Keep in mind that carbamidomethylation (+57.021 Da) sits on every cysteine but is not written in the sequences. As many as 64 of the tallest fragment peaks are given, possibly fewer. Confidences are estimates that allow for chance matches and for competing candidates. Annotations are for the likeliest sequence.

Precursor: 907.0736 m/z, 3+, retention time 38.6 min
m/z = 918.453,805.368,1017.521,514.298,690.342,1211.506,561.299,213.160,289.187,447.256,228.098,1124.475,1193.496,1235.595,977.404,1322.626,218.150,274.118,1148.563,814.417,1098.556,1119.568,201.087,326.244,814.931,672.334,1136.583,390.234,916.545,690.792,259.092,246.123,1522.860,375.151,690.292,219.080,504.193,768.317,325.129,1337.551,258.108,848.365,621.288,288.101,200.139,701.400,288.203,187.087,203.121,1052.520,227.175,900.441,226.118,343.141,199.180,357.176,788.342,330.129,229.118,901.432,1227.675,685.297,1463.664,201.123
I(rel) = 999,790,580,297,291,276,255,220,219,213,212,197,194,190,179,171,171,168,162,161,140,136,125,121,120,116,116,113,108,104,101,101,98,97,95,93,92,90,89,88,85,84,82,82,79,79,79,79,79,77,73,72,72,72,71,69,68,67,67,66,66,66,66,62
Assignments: y9 at 918.45, y8 at 805.37, y10 at 1017.52, y7 at 690.34, b11 at 1211.51, y6 at 561.30, internal VL at 213.16, y3 at 289.19, y5 at 447.26, b3-H2O at 228.10, b10 at 1124.48, b11-H2O at 1193.50, y12 at 1235.60, b9 at 977.40, y13 at 1322.63, y2 at 218.15, internal SW at 274.12, y11 at 1148.56, internal AE at 201.09, y7-H2O at 672.33, y4 at 390.23, b12-H2O^2+ isotope at 690.79, internal EE at 259.09, internal SW-CO at 246.12, b4 at 375.15, b12-H2O^2+ at 690.29, internal SM at 219.08, b5 at 504.19, b8 at 848.37, y2-H2O at 200.14, y9-H2O at 900.44, y8-NH3 at 788.34, internal AEE at 330.13, internal LD at 229.12, y9-NH3 at 901.43, y2-NH3 at 201.12
Interpretation: SSAEESKEEFSWSSMVLDENGTAAK
How sure: 0.99
Also possible: none in contention
Modifications: none; Molecular formula: C114H175N29O46S; Calculated mass: 2718.1967 Da; Mass error: +0.8 ppm; Explained intensity: 72%; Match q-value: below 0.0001; Organism: Aliivibrio salmonicida; Precursor neutral mass: 2718.199 Da; Residues whose order the peaks leave open: S1-E4, S6-E8, A24-K25

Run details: Derived from Aliivibrio salmonicida LFI1238. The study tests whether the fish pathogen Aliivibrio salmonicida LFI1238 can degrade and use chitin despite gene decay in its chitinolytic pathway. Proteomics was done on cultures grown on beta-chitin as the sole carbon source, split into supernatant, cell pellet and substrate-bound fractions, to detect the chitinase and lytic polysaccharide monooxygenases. Sample conditions: strain: LFI1238; medium: minimal medium with 1% beta-chitin as sole carbon source; time: mid-exponential phase. The proteins underwent trypsin digestion. The instrument in this experiment was Q Exactive; ions were fragmented by HCD.